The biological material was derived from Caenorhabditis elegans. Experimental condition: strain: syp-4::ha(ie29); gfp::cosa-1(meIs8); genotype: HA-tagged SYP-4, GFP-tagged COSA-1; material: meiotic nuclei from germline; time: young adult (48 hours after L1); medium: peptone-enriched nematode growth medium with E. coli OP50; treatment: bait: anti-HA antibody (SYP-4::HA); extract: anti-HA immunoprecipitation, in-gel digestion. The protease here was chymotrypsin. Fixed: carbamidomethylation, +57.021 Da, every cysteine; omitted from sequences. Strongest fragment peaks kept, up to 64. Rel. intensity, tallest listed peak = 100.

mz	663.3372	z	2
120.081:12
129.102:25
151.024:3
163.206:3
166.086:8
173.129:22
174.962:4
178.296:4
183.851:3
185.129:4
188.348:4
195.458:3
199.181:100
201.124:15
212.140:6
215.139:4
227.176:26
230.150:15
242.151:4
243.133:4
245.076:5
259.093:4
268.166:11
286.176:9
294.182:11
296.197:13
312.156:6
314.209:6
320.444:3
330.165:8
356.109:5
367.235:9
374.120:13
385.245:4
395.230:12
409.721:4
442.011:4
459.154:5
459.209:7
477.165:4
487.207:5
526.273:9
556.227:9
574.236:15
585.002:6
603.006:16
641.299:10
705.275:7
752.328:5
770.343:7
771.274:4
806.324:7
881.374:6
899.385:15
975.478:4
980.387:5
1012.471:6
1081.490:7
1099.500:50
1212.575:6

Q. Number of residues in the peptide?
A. Number of residues: 11.

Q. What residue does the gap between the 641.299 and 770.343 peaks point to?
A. With a residue mass of 129.043, glutamate (E) matches the gap of 129.044.

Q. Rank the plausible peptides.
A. LISLEEDMTKF, probability 0.99

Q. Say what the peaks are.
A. 166.086: y1 +F | 294.182: y2 +K | 395.230: y3 +T | 526.273: y4 +M | 641.299: y5 +D | 770.343: y6 +E | 899.385: y7 +E | 1012.471: y8 +L | 1099.500: y9 +S | 1212.575: y10 +I | 227.176: b2 +LI | 314.209: b3 +S | 752.328: y6-H2O | 881.374: y7-H2O | 1081.490: y9-H2O | 296.197: b3-H2O | 199.181: a2 | 173.129: internal IS-CO | 201.124: internal IS | 212.140: internal TK-H2O | 215.139: internal LE-CO | 230.150: internal TK | 243.133: internal LE | 245.076: internal ED | 259.093: internal EE | 312.156: internal SLE-H2O | 330.165: internal SLE | 356.109: internal EED-H2O | 374.120: internal EED | 459.209: internal SLEE | 477.165: internal EDMT | 487.207: internal LEED | 120.081: imm F

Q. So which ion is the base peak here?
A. It is a2 at m/z 199.181: the first 2 residues (LI), charge 1+, minus CO.

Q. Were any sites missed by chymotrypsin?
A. The chain stayed uncut after L1 and L4, which makes 2.

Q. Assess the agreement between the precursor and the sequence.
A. m/z (calc) = 663.3365; error = +1.0 ppm.

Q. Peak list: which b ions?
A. b2 and b3.